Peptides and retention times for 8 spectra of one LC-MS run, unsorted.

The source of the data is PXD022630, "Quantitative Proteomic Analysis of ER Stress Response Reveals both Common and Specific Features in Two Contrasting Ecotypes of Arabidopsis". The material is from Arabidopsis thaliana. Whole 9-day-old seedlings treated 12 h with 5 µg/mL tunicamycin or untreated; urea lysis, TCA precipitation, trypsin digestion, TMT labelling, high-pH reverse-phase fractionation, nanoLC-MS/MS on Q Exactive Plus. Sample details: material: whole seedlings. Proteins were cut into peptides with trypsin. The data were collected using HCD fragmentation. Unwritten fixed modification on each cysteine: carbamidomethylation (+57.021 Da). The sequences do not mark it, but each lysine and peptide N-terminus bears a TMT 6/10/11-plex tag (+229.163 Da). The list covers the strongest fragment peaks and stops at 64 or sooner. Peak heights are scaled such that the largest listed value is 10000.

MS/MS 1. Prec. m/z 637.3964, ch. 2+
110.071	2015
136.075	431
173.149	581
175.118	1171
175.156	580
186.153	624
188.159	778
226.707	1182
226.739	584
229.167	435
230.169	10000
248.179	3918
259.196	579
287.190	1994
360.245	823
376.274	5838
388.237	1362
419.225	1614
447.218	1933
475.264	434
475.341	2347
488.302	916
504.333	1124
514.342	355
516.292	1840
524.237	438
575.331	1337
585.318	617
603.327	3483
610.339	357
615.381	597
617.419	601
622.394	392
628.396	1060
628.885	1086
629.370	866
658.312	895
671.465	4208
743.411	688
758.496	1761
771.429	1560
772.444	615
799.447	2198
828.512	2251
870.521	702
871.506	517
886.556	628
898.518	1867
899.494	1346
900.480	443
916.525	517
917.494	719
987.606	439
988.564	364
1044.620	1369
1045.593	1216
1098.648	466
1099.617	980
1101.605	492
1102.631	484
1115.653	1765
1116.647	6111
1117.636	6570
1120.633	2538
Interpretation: GTQSPVVK
Reliability: high
Peaks accounted for:
| m/z | ion |
|---|---|
| 230.169 | cleaved tag |
| 259.196 | a(1) |
| 287.190 | b(1) |
| 360.245 | a(2) |
| 376.274 | y(1) |
| 388.237 | b(2) |
| 475.341 | y(2) |
| 488.302 | a(3) |
| 516.292 | b(3) |
| 575.331 | a(4) |
| 585.318 | b(4)-18 |
| 603.327 | b(4) |
| 628.396 | precursor-18^2 |
| 628.885 | precursor-17^2 |
| 671.465 | y(4) |
| 758.496 | y(5) |
| 799.447 | b(6) |
| 870.521 | a(7) |
| 886.556 | y(6) |
| 898.518 | b(7) |
| 987.606 | y(7) |
Recorded at 10.2 min

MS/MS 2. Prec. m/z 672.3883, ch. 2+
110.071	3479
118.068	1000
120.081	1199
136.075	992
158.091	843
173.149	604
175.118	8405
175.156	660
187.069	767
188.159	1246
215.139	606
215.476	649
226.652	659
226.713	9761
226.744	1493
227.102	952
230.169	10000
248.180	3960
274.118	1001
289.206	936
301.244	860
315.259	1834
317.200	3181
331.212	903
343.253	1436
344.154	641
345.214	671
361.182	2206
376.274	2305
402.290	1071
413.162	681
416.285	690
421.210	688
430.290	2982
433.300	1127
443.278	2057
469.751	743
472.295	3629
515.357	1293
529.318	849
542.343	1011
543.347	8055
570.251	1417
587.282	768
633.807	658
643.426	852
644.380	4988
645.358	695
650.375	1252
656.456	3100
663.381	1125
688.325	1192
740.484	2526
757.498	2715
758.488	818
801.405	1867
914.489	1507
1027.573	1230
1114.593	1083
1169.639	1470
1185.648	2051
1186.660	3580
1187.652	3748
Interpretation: SIILTPEADR
Reliability: high
Peaks accounted for:
| m/z | ion |
|---|---|
| 158.091 | y(1)-17 |
| 175.118 | y(1) |
| 230.169 | cleaved tag |
| 289.206 | a(1) |
| 317.200 | b(1) |
| 344.154 | y(3)-17 |
| 361.182 | y(3) |
| 402.290 | a(2) |
| 413.162 | int. PEAD |
| 430.290 | b(2) |
| 570.251 | y(5)-17 |
| 587.282 | y(5) |
| 656.456 | b(4) |
| 663.381 | precursor-18^2 |
| 688.325 | y(6) |
| 757.498 | b(5) |
| 801.405 | y(7) |
| 914.489 | y(8) |
| 1027.573 | y(9) |
| 1169.639 | b(9) |
Recorded at 22.1 min

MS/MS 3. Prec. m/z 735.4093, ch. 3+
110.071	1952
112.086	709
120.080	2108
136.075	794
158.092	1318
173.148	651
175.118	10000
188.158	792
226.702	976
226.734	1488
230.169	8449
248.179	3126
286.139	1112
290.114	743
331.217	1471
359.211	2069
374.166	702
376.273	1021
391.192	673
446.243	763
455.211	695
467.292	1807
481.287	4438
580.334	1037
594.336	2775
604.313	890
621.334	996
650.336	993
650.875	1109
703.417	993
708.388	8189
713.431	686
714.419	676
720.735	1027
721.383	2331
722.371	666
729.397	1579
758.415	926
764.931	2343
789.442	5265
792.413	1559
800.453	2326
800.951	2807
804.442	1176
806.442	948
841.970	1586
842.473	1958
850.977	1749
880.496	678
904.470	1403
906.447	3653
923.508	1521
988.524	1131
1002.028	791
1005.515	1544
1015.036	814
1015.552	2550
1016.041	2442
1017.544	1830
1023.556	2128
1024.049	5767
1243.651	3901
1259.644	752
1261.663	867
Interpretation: ESGTKPEIDLATITDR
Reliability: high
Peaks accounted for:
| m/z | ion |
|---|---|
| 112.086 | imm(R-17) |
| 158.092 | y(1)-17 |
| 175.118 | y(1) |
| 230.169 | cleaved tag |
| 331.217 | a(1) |
| 359.211 | b(1) |
| 374.166 | y(3)-17 |
| 391.192 | y(3) |
| 446.243 | b(2) |
| 455.211 | int. PEID |
| 481.287 | b(5)^2 |
| 594.336 | b(7)^2 |
| 604.313 | b(4) |
| 650.875 | b(8)^2 |
| 708.388 | b(9)^2 |
| 729.397 | precursor-18^3 |
| 764.931 | b(10)^2 |
| 789.442 | y(7) |
| 800.453 | b(11)^2 |
| 800.951 | y(12)^2 |
| 841.970 | b(12)-18^2 |
| 842.473 | b(12)-18^2 M+1 |
| 850.977 | b(12)^2 |
| 904.470 | y(8) |
| 923.508 | y(15)^2 |
| 1015.552 | b(15)^2 |
| 1016.041 | b(15)^2 M+1 |
| 1017.544 | y(9) |
| 1243.651 | y(11) |
Recorded at 27.1 min

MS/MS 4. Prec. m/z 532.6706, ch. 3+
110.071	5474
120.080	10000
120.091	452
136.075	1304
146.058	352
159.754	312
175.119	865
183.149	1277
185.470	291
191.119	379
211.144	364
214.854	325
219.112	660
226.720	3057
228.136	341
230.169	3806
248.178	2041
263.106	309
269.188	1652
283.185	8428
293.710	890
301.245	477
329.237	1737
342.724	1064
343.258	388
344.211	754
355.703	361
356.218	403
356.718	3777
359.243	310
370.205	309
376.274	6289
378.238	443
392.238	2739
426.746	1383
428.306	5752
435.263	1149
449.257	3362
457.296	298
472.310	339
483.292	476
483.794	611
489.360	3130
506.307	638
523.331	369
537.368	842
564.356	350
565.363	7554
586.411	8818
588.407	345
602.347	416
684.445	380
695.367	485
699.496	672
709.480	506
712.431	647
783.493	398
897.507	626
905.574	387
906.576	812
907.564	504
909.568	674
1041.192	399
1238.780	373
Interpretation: VVHFANLPIK
Reliability: high
Peaks accounted for:
| m/z | ion |
|---|---|
| 110.071 | imm(H) |
| 120.080 | imm(F) |
| 183.149 | int. LP-28 |
| 191.119 | int. FA-28 |
| 211.144 | int. LP |
| 219.112 | int. FA |
| 228.136 | int. NL |
| 230.169 | cleaved tag |
| 283.185 | b(3)^2 |
| 293.710 | y(3)^2 |
| 301.245 | a(1) |
| 329.237 | b(1) |
| 356.718 | b(4)^2 |
| 359.243 | y(1)-17 |
| 376.274 | y(1) |
| 392.238 | b(5)^2 |
| 428.306 | b(2) |
| 449.257 | b(6)^2 |
| 489.360 | y(2) |
| 537.368 | a(3) |
| 565.363 | b(3) |
| 586.411 | y(3) |
| 602.347 | b(9)-17^2 |
| 684.445 | a(4) |
| 699.496 | y(4) |
| 712.431 | b(4) |
| 897.507 | b(6) |
Recorded at 30.5 min

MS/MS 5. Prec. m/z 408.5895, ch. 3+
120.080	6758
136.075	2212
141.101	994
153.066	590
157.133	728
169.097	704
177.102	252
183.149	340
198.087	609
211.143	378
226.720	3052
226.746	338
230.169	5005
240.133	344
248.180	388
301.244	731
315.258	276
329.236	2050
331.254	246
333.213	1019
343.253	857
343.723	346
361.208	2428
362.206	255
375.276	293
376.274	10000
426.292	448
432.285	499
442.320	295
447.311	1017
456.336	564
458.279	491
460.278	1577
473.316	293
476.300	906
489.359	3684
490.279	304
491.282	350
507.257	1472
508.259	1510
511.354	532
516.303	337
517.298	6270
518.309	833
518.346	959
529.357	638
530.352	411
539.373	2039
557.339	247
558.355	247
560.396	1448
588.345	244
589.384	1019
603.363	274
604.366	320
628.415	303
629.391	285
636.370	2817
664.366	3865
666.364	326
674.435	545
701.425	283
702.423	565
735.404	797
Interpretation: MVGFALK
Reliability: high
Peaks accounted for:
| m/z | ion |
|---|---|
| 120.080 | imm(F) |
| 230.169 | cleaved tag |
| 333.213 | a(1) |
| 361.208 | b(1) |
| 362.206 | b(1) M+1 |
| 376.274 | y(1) |
| 460.278 | b(2) |
| 489.359 | y(2) |
| 517.298 | b(3) |
| 518.309 | b(3) M+1 |
| 560.396 | y(3) |
| 636.370 | a(4) |
| 664.366 | b(4) |
| 735.404 | b(5) |
Recorded at 33.2 min

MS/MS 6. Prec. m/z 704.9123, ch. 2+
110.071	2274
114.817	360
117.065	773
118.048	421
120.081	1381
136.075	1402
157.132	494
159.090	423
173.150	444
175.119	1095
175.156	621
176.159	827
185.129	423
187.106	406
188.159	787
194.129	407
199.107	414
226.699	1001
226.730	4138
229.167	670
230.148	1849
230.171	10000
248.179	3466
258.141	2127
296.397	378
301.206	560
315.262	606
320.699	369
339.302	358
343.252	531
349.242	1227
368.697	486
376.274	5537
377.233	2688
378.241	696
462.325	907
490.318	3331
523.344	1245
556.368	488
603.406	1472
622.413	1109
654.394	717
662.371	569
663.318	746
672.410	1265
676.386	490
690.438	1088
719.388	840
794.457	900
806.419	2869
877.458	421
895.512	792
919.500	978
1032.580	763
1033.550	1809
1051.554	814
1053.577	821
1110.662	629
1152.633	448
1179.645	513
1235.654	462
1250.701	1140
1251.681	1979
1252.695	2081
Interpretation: FLISGGNDK
Reliability: high
Peaks accounted for:
| m/z | ion |
|---|---|
| 120.081 | imm(F) |
| 230.171 | cleaved tag |
| 258.141 | int. ISG |
| 349.242 | a(1) |
| 376.274 | y(1) |
| 377.233 | b(1) |
| 378.241 | b(1) M+1 |
| 462.325 | a(2) |
| 490.318 | b(2) |
| 603.406 | b(3) |
| 662.371 | y(4) |
| 690.438 | b(4) |
| 719.388 | y(5) |
| 806.419 | y(6) |
| 919.500 | y(7) |
| 1032.580 | y(8) |
| 1033.550 | b(8) |
Recorded at 26.4 min

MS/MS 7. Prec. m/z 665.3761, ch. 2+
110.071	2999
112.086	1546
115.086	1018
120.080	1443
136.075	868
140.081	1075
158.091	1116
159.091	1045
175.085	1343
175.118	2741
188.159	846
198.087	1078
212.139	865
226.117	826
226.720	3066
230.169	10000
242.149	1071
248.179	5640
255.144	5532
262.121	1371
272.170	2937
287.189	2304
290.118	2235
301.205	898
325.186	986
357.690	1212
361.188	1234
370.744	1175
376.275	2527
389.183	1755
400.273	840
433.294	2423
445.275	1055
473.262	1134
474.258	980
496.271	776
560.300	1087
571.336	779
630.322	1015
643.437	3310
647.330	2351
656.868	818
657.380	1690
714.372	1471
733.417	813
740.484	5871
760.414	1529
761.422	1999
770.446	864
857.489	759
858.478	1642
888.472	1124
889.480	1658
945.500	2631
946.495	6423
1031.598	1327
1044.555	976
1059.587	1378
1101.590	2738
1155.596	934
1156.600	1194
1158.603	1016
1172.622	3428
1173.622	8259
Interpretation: GWSSLQGIPR
Reliability: high
Peaks accounted for:
| m/z | ion |
|---|---|
| 112.086 | imm(R-17) |
| 158.091 | y(1)-17 |
| 159.091 | imm(W) |
| 175.118 | y(1) |
| 230.169 | cleaved tag |
| 255.144 | y(2)-17 |
| 272.170 | y(2) |
| 287.189 | b(1) |
| 445.275 | a(2) |
| 473.262 | b(2) |
| 560.300 | b(3) |
| 647.330 | b(4) |
| 760.414 | b(5) |
| 770.446 | y(7) |
| 888.472 | b(6) |
| 945.500 | b(7) |
Recorded at 25.3 min

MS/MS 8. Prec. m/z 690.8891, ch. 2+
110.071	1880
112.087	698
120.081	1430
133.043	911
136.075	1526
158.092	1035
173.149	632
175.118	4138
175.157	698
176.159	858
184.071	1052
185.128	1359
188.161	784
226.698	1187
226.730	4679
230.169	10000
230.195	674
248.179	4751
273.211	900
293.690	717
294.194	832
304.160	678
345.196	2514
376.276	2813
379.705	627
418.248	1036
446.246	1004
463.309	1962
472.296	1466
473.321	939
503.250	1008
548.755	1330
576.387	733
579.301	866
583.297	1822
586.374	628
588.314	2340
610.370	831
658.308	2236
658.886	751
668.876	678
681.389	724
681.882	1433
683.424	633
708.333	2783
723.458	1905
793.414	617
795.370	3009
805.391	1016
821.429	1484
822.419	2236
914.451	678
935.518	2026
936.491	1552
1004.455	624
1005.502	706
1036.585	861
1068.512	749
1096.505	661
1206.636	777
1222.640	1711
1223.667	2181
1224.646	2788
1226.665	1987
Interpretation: DTPDFISK
Reliability: high
Peaks accounted for:
| m/z | ion |
|---|---|
| 120.081 | imm(F) |
| 230.169 | cleaved tag |
| 345.196 | b(1) |
| 376.276 | y(1) |
| 418.248 | a(2) |
| 446.246 | b(2) |
| 463.309 | y(2) |
| 576.387 | y(3) |
| 658.308 | b(4) |
| 681.882 | precursor-18^2 |
| 723.458 | y(4) |
| 805.391 | b(5) |
| 935.518 | y(6) |
| 1005.502 | b(7) |
| 1036.585 | y(7) |
Likely co-fragmented peptide: TAADPDNFFR [z=2] - y(1) 175.118, y(4) 583.297, b(4) 588.314, y(6) 795.370, b(7) 914.451
Recorded at 23.1 min